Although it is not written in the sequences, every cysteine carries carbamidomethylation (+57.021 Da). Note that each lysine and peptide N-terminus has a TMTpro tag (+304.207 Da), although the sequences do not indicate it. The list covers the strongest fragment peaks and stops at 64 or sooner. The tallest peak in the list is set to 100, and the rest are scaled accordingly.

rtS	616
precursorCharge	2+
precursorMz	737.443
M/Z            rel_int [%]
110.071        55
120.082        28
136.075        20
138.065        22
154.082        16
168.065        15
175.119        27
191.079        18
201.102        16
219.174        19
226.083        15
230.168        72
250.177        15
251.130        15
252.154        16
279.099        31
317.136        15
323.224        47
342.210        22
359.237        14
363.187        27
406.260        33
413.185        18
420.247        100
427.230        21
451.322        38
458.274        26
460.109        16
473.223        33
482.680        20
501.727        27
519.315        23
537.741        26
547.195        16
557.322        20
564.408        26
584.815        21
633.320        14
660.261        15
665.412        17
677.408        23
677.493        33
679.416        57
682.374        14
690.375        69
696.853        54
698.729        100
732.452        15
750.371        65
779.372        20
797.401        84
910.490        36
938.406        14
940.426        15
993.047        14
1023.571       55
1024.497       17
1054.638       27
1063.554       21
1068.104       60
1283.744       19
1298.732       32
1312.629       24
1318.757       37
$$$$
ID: DVYDLLK
Posterior probability: 98%
Runners-up: nothing close
Molecular formula: C56[13C]14H114N10[15N]4O19; Calculated monoisotopic mass: 1472.8736 Da; Share of listed intensity explained: 23%; Cleavages seen: 6 of 6; From protein: 26S proteasome non-ATPase regulatory subunit 1 (PSMD1, Q99460); Taxon: Homo sapiens; Measured neutral mass: 1472.871 Da; Cleavage: one end was not made by the enzyme
Annotated peaks: 136.075 immonium Y; 420.247 b1; 451.322 y1; 519.315 b2; 564.408 y2; 677.493 y3; 682.374 b3; 797.401 b4; 910.490 b5; 1023.571 b6; 1054.638 y6

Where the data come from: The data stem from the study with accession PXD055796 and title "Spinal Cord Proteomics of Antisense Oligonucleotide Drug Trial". Taxonomy: Homo sapiens. Sample conditions: run type: fraction series; material: spinal cord tissue; extract: high-pH reversed-phase peptide fraction; fraction: 86. Enzymatic digestion was performed using trypsin. Recorded with HCD fragmentation (instrument: Orbitrap Astral).